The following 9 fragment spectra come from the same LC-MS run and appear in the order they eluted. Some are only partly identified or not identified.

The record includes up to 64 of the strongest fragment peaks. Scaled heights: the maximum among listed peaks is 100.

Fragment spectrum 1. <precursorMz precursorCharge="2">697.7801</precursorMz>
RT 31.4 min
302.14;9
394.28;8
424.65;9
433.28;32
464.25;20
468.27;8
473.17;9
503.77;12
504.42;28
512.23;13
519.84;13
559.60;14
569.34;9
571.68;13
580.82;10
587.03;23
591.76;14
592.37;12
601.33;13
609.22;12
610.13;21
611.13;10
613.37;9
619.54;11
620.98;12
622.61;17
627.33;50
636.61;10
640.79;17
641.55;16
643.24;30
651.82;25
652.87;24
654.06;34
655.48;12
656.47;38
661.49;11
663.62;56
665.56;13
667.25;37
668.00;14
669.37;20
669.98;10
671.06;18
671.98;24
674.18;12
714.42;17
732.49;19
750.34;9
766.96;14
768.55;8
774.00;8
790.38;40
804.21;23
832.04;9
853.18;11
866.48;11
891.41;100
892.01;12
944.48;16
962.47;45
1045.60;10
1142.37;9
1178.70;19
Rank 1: SEDTATYYC[Carbamidomethyl]T[Formyl]R
Certainty: probable
Explained intensity: 26%; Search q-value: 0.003; Precursor neutral mass: 1393.546 Da
Assignments: 433.28 = b4, 464.25 = y3, 627.33 = y4, 750.34 = b7-H2O, 790.38 = y5, 891.41 = y6, 944.48 = y7-H2O, 962.47 = y7

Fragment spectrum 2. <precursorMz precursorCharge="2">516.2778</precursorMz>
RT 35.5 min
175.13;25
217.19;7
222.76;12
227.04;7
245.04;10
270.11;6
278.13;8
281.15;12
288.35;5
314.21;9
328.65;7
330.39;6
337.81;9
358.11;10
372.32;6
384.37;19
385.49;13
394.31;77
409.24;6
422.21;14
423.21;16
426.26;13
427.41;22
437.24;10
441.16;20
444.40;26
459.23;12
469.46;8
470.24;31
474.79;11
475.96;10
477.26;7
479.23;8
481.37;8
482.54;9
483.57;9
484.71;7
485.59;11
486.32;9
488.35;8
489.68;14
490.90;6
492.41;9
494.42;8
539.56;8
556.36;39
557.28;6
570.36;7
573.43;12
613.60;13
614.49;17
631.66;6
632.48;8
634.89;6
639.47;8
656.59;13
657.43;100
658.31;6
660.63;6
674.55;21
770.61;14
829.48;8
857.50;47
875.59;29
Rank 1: [Formyl]-SEITELRR
Certainty: uncertain
Also possible: S[Formyl]EITELRR (outside chance)
Precursor neutral mass: 1030.541 Da
Assignments (top candidate): 175.13 = y1, 217.19 = a2, 227.04 = b2-H2O, 245.04 = b2, 314.21 = y2-NH3, 337.81 = y5++, 358.11 = b3, 394.31 = y6++, 426.26 = y3-H2O, 441.16 = b4-H2O, 444.40 = y3, 459.23 = b4, 556.36 = y4-NH3, 557.28 = y4-NH3 isotope, 570.36 = b5-H2O, 573.43 = y4, 657.43 = y5-NH3, 658.31 = y5-NH3 isotope, 674.55 = y5, 829.48 = a7, 857.50 = b7

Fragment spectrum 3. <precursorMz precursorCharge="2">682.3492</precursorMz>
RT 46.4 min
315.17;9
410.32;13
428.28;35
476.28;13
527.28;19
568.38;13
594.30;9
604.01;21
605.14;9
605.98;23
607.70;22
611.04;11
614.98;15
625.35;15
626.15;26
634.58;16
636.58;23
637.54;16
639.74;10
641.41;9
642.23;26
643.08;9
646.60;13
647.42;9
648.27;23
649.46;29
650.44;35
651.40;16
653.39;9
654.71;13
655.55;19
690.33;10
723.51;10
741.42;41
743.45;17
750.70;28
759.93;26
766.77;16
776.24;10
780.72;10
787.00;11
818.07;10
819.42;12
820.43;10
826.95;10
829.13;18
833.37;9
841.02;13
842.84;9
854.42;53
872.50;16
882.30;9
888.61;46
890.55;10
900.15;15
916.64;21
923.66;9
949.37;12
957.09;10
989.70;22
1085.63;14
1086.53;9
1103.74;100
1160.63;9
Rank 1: IM[Oxidation]NTFS[Formyl]VVPSPK
Certainty: probable
Explained intensity: 27%; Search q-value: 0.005; Precursor neutral mass: 1362.684 Da
Assignments: 428.28 = y4, 476.28 = b4, 527.28 = y5, 741.42 = y7, 819.42 = b7-H2O, 888.61 = y8, 989.70 = y9, 1085.63 = y10-H2O, 1086.53 = y10-H2O isotope, 1103.74 = y10

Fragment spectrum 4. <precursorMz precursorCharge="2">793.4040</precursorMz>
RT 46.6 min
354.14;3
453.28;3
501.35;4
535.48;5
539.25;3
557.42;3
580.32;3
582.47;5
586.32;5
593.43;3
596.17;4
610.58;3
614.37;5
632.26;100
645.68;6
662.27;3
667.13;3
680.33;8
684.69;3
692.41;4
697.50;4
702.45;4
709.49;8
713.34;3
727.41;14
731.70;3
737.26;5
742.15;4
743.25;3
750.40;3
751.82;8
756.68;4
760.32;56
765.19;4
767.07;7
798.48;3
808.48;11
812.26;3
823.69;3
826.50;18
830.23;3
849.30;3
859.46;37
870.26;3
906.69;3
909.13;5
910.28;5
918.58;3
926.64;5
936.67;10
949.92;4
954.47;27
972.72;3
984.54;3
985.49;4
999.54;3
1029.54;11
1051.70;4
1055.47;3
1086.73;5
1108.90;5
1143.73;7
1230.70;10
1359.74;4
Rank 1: LLESGGGLVQPGGS[Formyl]MR
Certainty: favoured
Precursor neutral mass: 1584.793 Da
Assignments: 539.25 = b6-H2O, 557.42 = b6, 586.32 = a7, 632.26 = y6, 680.33 = y14++, 709.49 = b8-H2O, 727.41 = b8, 760.32 = y7, 808.48 = b9-H2O, 826.50 = b9, 859.46 = y8, 936.67 = b10-H2O, 954.47 = b10, 1029.54 = y10, 1051.70 = b11, 1143.73 = y12, 1230.70 = y13, 1359.74 = y14

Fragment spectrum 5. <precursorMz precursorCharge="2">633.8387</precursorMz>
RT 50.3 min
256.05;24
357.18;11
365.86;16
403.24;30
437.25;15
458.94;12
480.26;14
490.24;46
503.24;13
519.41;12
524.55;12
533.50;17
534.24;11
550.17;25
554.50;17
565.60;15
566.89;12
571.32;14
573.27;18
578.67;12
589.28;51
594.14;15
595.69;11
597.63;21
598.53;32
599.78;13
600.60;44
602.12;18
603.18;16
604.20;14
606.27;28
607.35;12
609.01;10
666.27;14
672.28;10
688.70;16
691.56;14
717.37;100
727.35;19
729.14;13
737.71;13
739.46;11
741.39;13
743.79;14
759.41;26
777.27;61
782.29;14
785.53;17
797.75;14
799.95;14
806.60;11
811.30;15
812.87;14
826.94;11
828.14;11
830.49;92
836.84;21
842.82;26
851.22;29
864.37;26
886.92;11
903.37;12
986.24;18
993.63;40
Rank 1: SSVYLQVSS[Formyl]LR
Certainty: favoured
Also possible: SSVYLQVS[Formyl]SLR (outside chance)
Precursor neutral mass: 1265.663 Da
Assignments (top candidate): 256.05 = b3-H2O, 403.24 = y3, 437.25 = b4, 490.24 = y4, 550.17 = b5, 571.32 = y5-H2O, 589.28 = y5, 717.37 = y6, 759.41 = b7-H2O, 777.27 = b7, 830.49 = y7, 864.37 = b8, 993.63 = y8

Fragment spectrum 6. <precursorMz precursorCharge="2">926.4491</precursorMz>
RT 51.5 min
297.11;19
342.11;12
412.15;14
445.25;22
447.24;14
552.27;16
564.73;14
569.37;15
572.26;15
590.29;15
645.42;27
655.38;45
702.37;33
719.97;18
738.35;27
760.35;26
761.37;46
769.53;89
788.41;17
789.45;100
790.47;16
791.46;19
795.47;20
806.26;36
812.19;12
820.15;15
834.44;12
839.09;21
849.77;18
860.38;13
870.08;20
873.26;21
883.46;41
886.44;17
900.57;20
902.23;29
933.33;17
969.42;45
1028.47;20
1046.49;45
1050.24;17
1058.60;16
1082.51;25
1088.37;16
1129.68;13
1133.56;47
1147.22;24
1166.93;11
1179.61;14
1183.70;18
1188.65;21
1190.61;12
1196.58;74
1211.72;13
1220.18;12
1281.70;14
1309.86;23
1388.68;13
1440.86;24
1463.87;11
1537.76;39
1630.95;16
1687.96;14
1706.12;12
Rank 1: T[Formyl]GQPMINLYTDRETGK
Certainty: uncertain
Also possible: [Formyl]-TGQPMINLYTDRETGK (outside chance)
Precursor neutral mass: 1850.884 Da
Assignments (top candidate): 297.11 = b3-H2O, 412.15 = b4, 572.26 = y5-H2O, 590.29 = y5, 655.38 = y11++, 769.53 = y13++, 788.41 = y7-H2O, 806.26 = y7, 883.46 = b8, 969.42 = y8, 1028.47 = b9-H2O, 1046.49 = b9, 1082.51 = y9, 1196.58 = y10, 1537.76 = y13

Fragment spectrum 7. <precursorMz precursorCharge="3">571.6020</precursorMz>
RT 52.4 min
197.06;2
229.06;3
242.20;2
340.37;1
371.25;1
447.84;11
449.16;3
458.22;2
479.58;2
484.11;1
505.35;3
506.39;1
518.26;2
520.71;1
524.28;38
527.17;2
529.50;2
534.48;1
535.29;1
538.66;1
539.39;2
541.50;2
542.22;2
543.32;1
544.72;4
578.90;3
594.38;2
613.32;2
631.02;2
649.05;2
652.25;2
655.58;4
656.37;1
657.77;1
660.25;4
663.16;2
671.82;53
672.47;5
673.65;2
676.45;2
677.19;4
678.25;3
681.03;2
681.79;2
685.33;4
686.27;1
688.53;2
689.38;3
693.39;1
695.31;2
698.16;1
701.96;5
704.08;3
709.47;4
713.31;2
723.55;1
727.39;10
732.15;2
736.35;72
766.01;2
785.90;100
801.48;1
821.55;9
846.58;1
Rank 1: AAVEWFDGKDFQGS[Formyl]K
Certainty: probable
Explained intensity: 73%; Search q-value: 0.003; Precursor neutral mass: 1711.784 Da
Assignments: 447.84 = y8++, 505.35 = y9++, 524.28 = y13+++, 578.90 = y10++, 671.82 = y11++, 709.47 = y6, 727.39 = y12-H2O++, 736.35 = y12++, 785.90 = y13++, 821.55 = y14++

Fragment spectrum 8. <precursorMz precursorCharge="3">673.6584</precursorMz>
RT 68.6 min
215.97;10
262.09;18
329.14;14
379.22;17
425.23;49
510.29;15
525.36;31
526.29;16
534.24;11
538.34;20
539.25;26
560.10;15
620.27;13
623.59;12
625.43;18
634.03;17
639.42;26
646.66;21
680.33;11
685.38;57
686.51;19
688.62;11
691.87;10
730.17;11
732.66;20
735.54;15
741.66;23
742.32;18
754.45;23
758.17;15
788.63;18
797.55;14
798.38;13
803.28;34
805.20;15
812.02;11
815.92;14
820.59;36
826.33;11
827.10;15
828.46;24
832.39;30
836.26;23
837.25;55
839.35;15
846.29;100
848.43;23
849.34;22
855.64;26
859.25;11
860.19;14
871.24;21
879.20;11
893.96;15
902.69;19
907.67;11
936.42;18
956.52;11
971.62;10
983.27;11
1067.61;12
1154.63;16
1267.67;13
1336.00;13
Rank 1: NTLPVLDSDESYFLYS[Formyl]K
Certainty: probable
Explained intensity: 31%; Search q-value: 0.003; Precursor neutral mass: 2017.953 Da
Assignments: 262.09 = y2, 329.14 = b3, 425.23 = y3, 525.36 = b5, 538.34 = y4, 634.03 = y10++, 685.38 = y5, 686.51 = y5 isotope, 741.66 = b13++, 797.55 = y13++, 846.29 = y14++, 848.43 = y6, 902.69 = y15++

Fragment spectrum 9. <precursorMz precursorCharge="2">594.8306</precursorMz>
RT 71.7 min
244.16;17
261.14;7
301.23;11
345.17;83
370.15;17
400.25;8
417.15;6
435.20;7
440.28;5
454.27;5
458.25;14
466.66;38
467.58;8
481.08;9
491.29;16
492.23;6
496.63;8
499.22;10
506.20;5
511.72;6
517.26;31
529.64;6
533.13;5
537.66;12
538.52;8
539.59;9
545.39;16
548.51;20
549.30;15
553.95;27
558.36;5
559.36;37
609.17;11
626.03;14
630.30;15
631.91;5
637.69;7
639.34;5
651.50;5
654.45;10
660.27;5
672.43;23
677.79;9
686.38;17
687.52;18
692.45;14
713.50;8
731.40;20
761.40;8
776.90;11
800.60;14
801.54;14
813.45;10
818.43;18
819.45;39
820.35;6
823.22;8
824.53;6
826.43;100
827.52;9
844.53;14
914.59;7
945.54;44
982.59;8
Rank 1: [Formyl]-DILM[Oxidation]ITLTPK
Certainty: probable
Explained intensity: 55%; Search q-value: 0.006; From protein: Ig gamma-2C chain C region (P20762); Organism: Rattus norvegicus; Precursor neutral mass: 1187.647 Da
Assignments: 244.16 = y2, 345.17 = y3, 370.15 = b3, 440.28 = y4-H2O, 458.25 = y4, 466.66 = y8++, 499.22 = b4-H2O, 517.26 = b4, 559.36 = y5, 630.30 = b5, 654.45 = y6-H2O, 672.43 = y6, 731.40 = b6, 819.45 = y7, 820.35 = y7 isotope, 826.43 = b7-H2O, 827.52 = b7-H2O isotope, 844.53 = b7, 914.59 = y8-H2O, 945.54 = b8

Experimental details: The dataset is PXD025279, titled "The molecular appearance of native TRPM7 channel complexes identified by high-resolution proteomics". Membrane fractions solubilised with CL-47 or CL-91, antibody pull-down on Dynabeads, SDS-PAGE, in-gel trypsin digestion, nanoLC C18, Orbitrap Elite, label-free quantification. Enzyme used for proteolysis: trypsin. Recorded on LTQ Orbitrap Elite. Expect fragment mass errors of up to 0.5 m/z.